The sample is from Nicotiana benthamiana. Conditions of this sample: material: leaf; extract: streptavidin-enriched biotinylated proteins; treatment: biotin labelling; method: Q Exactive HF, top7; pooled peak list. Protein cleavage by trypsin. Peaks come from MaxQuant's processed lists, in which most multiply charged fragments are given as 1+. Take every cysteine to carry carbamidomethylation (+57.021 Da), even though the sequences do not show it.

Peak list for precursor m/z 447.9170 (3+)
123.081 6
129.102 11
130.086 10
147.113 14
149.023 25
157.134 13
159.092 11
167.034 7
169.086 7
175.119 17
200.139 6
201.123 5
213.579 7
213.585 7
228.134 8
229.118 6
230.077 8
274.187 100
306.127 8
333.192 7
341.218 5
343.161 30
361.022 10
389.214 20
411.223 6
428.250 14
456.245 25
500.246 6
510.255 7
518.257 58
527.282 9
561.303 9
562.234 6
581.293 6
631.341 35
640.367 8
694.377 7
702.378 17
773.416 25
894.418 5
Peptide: LDNLIAAIEDVR [firm, 99%]
Modifications: none; Formula: C58H100N16O20; Calculated monoisotopic mass: 1340.7300 Da; Mass error: -0.6 ppm; Explained intensity: 68%; Backbone bonds with an ion: 10 of 11; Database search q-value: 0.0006; Precursor neutral mass: 1340.729 Da; Order not shown by the fragments: L1-D2
Annotated peaks:
  175.119 y1
  200.139 internal NL-CO
  201.123 a2
  228.134 internal NL
  229.118 b2
  230.077 internal DN
  274.187 y2
  341.218 internal NLI
  343.161 b3
  389.214 y3
  428.250 a4
  456.245 b4
  500.246 y4-H2O
  518.257 y4
  631.341 y5
  640.367 b6
  694.377 b7-NH3
  702.378 y6
  773.416 y7